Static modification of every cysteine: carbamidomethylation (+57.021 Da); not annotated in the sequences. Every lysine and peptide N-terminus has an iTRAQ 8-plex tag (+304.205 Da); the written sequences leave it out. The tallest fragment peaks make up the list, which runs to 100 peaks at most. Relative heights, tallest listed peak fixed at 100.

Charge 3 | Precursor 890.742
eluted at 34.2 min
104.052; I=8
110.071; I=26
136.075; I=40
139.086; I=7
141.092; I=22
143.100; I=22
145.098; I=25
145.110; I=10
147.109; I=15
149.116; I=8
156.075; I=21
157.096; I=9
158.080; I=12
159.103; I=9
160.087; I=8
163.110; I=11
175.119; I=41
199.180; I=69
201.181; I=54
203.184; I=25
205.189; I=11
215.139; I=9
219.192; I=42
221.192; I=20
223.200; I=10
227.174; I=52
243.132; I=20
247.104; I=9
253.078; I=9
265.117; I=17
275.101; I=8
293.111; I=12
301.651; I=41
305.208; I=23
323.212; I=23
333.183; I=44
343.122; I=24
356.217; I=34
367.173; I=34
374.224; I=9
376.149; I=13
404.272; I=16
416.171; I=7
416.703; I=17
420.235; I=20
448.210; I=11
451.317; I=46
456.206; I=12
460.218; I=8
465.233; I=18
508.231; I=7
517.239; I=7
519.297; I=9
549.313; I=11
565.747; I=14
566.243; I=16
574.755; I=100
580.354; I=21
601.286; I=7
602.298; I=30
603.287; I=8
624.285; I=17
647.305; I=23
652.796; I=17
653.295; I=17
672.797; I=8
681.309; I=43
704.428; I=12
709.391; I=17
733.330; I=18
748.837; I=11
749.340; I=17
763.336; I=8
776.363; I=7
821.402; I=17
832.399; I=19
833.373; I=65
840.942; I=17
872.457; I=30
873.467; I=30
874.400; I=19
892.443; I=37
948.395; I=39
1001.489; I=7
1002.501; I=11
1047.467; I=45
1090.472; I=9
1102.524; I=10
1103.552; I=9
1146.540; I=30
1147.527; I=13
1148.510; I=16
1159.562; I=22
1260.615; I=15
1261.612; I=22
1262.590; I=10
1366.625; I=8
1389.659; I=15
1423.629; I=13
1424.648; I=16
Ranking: {"CHMVSNDVGGYVVDGEAQDTGR": "confident, 99%"}
Calculated mass: 2669.2117 Da; Bonds covered: 19 of 21; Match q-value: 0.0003
Matched peaks:
175.119,y1
333.183,y3
448.210,y4
647.305,y6
776.363,y7
833.373,y8
948.395,y9
1047.467,y10
1146.540,y11
1366.625,y13
1423.629,y14
465.233,b1
602.298,b2
301.651,b2^2
733.330,b3
367.173,b3^2
832.399,b4
416.703,b4^2
460.218,b5^2
517.239,b6^2
1148.510,b7
574.755,b7^2
624.285,b8^2
652.796,b9^2
681.309,b10^2
508.231,b6-H2O^2
565.747,b7-H2O^2
566.243,b7-NH3^2
672.797,b10-NH3^2
416.171,internal VSND
104.052,imm(M)
110.071,imm(H)
136.075,imm(Y)
305.208,tag ion
653.295,b9^2 iso1

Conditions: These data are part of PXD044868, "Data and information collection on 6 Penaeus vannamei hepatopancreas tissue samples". Taxon: Penaeus vannamei. Sample conditions: material: hepatopancreas; treatment: white spot syndrome virus infection; time: 12 h post infection. Proteins were proteolysed with trypsin. Source instrument: Q Exactive HF.